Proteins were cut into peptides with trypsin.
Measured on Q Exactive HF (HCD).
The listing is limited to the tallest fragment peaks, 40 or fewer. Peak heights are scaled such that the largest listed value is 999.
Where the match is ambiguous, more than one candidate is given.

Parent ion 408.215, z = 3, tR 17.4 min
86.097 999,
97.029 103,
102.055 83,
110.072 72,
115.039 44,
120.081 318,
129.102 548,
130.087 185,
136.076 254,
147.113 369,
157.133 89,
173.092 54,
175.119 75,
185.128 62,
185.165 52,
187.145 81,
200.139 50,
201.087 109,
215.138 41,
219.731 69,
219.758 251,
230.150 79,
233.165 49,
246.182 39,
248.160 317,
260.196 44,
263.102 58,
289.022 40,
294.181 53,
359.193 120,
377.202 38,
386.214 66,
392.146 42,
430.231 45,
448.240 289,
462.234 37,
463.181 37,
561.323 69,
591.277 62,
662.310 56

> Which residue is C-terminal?
K, lysine.

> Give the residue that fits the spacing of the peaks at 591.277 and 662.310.
The gap comes to 71.033. The residue that fits is alanine (A), residue mass 71.037.

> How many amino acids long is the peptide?
It contains 11 residues.

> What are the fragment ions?
147.113 y1
248.160 y2
377.202 y3
448.240 y4
561.323 y5
200.139 b2
462.234 b4
591.277 b5
662.310 b6
129.102 y1-H2O
130.087 y1-NH3
230.150 y2-H2O
359.193 y3-H2O
430.231 y4-H2O
157.133 int AI-CO
173.092 int EA-CO
185.128 int AI
201.087 int EA
263.102 int FD
392.146 int FDE
463.181 int FDEA
86.097 Imm-L/I
102.055 Imm-E
120.081 Imm-F

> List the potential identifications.
AKFDEAIAETK
Estimated probability: 0.99

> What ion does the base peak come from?
Ion: Imm-L/I. m/z: 86.097. Corresponds to the immonium ion of leucine or isoleucine.

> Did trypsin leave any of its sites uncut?
1: after K2.

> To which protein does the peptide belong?
L-lactate dehydrogenase (PF3D7_1324900, Q76NM3), residues 300 to 310.